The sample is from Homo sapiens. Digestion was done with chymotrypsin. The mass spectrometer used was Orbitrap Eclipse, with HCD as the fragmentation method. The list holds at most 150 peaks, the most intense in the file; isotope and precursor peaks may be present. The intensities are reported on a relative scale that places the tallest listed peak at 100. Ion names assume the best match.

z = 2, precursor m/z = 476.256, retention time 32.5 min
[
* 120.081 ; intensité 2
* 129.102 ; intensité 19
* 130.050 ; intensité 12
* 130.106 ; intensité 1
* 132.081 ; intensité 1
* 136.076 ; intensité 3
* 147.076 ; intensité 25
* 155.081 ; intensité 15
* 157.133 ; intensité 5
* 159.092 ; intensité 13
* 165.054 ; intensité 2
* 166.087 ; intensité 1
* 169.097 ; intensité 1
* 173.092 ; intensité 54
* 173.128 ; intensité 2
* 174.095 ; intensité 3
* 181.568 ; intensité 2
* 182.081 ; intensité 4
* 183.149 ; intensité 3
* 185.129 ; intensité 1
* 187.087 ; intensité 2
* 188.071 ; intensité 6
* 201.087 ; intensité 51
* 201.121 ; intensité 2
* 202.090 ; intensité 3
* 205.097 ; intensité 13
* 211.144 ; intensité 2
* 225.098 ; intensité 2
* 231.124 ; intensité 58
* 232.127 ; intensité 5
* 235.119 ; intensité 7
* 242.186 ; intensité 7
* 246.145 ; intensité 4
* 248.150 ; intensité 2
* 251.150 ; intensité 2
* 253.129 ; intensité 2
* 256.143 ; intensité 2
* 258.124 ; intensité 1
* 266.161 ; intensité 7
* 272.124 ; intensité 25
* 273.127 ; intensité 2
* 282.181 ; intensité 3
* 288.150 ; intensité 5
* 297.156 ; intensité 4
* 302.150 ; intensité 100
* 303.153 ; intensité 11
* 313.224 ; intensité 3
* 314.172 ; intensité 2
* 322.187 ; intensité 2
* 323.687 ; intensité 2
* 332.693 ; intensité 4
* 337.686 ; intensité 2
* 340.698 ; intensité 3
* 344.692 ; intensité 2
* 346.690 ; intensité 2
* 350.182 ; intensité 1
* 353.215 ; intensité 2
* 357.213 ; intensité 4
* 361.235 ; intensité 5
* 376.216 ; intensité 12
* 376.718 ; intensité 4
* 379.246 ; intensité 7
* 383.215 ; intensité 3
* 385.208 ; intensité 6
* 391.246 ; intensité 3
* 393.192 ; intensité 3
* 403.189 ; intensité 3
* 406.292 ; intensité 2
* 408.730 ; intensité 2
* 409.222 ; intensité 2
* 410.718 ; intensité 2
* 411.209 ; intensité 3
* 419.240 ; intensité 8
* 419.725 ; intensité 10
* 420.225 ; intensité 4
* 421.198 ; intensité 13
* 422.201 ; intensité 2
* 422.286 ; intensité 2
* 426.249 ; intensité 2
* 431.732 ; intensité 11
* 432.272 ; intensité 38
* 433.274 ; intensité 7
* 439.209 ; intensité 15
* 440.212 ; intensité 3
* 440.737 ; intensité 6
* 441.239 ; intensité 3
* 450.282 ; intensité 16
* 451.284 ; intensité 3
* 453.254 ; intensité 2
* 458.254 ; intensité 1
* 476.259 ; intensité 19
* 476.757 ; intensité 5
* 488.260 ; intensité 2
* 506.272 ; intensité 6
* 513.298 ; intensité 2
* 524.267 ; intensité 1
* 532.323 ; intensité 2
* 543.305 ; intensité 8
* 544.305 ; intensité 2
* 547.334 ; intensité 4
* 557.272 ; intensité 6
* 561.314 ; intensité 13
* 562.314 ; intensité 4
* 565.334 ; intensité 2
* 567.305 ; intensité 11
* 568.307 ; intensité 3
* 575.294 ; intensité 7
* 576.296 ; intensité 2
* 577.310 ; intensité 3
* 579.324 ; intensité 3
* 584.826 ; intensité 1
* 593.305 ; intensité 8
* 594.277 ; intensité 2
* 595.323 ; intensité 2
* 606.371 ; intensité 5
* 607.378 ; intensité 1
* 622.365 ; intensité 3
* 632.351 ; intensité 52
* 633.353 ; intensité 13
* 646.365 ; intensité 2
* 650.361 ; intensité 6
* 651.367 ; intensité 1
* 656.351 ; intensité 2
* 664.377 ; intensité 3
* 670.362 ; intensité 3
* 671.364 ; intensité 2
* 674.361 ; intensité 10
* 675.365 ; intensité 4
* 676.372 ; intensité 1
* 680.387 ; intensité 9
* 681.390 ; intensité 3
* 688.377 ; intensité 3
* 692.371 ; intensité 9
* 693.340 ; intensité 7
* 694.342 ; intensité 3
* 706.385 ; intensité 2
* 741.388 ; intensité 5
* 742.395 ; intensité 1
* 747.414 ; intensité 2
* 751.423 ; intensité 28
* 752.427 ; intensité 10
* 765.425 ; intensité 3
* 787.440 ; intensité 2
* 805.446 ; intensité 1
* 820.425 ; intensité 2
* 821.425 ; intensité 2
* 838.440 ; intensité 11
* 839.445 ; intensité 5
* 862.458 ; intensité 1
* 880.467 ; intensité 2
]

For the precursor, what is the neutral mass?
First m/z − 1.00728, then × 2: 950.497 Da.

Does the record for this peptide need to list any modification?
Nope.

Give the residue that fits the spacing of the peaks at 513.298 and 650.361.
Spacing 137.063 -> histidine (H), residue mass 137.059.

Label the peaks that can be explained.
int. AL-CO at 157.133; immonium W at 159.092; a2 at 173.092; a2 13C at 174.095; int. AL at 185.129; y1-H2O at 187.087; b2 at 201.087; b2 13C at 202.090; y1 at 205.097; int. HP at 235.119; int. LK at 242.186; b5-H2O 2+ at 248.150; int. KH at 266.161; b3 at 272.124; b3 13C at 273.127; y2 at 302.150; y2 13C at 303.153; int. ALK at 313.224; int. EAL at 314.172; y5 2+ at 340.698; a4 at 357.213; y6 2+ at 376.216; y6 2+ 13C at 376.718; int. LKH at 379.246; b4 at 385.208; y3-H2O at 421.198; y3-H2O 13C at 422.201; y7-H2O 2+ at 431.732; y3 at 439.209; y3 13C at 440.212; y7 2+ at 440.737; y7 2+ 13C at 441.239; int. ALKH at 450.282; int. ALKH 13C at 451.284; parent 2+ at 476.259; parent 2+ 13C at 476.757; b5 at 513.298; y4 at 567.305; y4 13C at 568.307; a6 at 622.365; b6-H2O at 632.351; b6-H2O 13C at 633.353; b6 at 650.361; b6 13C at 651.367; y5 at 680.387; y5 13C at 681.390; b7 at 747.414; y6 at 751.423; y6 13C at 752.427; y7-H2O at 862.458; y7 at 880.467

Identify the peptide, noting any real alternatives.
AEALKHPW 99%